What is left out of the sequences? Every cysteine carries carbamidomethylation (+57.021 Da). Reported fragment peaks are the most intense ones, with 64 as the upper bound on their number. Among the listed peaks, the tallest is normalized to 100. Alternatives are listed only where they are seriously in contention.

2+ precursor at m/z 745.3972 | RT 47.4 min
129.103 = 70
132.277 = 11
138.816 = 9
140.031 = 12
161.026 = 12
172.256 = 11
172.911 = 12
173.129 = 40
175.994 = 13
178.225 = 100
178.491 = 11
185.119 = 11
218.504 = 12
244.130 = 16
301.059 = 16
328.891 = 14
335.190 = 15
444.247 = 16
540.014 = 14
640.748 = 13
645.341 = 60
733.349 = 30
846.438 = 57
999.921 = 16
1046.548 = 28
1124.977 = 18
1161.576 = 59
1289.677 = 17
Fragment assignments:
173.129 a2
244.130 internal KD
444.247 b4
645.341 y11 2+
733.349 y6
846.438 y7
1046.548 y9
1161.576 y10
1289.677 y11
Proposed peptide: SIKDSIINSDLER, probability 90%
Bonds covered: 5 of 12
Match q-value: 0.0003
Protein match: Uncharacterized protein (PBANKA_0406200, A0A509AFD5)
Position in protein: 796-808
Measured neutral mass: 1488.780 Da

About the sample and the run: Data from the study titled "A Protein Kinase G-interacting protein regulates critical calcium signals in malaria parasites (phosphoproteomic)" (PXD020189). Species: Plasmodium berghei ANKA. Sample conditions: strain: ANKA. Digestion protease: trypsin. Acquired on Orbitrap Fusion Lumos.